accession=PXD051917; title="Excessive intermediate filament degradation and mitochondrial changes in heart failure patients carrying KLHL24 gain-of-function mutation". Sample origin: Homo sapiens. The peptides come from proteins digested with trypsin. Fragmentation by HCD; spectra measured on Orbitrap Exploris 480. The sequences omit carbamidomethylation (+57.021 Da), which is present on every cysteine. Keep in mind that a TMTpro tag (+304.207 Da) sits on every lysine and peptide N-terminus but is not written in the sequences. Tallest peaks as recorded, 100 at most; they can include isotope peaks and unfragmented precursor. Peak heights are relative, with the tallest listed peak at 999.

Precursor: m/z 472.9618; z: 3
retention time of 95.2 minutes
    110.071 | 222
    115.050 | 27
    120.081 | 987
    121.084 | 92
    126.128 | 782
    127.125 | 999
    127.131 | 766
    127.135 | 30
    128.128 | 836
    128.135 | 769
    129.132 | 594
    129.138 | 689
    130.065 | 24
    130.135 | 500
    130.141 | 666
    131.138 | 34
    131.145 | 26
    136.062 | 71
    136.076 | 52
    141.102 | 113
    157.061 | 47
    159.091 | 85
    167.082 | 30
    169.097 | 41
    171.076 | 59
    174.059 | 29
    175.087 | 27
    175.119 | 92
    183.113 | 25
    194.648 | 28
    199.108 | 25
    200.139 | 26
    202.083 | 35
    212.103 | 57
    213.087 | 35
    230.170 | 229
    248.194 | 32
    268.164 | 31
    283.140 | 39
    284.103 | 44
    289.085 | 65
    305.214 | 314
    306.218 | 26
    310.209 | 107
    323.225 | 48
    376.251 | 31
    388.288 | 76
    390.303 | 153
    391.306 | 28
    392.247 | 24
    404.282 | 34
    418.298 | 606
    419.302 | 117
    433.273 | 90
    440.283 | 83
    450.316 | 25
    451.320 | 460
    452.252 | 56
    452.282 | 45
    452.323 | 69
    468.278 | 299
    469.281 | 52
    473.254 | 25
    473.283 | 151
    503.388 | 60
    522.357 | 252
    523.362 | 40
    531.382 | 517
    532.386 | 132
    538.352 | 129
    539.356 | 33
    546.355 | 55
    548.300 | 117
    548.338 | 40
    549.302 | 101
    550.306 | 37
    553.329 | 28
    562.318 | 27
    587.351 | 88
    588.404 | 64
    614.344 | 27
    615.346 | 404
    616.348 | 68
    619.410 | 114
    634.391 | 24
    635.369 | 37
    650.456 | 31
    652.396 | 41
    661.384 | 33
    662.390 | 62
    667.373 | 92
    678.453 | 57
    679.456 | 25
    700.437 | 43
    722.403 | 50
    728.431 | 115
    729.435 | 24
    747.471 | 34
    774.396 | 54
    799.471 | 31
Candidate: LIFSNSK - near certain
Modified residues: only the fixed ones
Formula: C53[13C]14H111N11[15N]4O17
Calculated mass: 1415.8633 Da
Bond coverage: 6 of 6
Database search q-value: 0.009
Protein's organism: Homo sapiens
Neutral mass: 1415.864 Da
Stretches of unproven order: none
Assigned peaks: 127.125 [tag reporter], 120.081 [F immonium], 128.128 [tag reporter], 126.128 [tag reporter], 128.135 [tag reporter], 127.131 [tag reporter], 129.138 [tag reporter], 130.141 [tag reporter], 418.298 [b1], 129.132 [tag reporter], 531.382 [b2], 130.135 [tag reporter], 451.320 [y1], 305.214 [tag ion], 390.303 [a1], 532.386 [b2 iso1], 538.352 [y2], 419.302 [b1 iso1], 121.084 [F immonium iso1], 452.323 [y1 iso1], 503.388 [a2], 678.453 [b3], 722.403 [y4-NH3], 652.396 [y3], 635.369 [y3-NH3], 747.471 [b4-H2O], 131.138 [tag reporter], 539.356 [y2 iso1], 650.456 [a3], 127.135 [tag reporter], 391.306 [a1 iso1], 131.145 [tag reporter], 306.218 [tag ion iso1], 679.456 [b3 iso1], 634.391 [y3-H2O]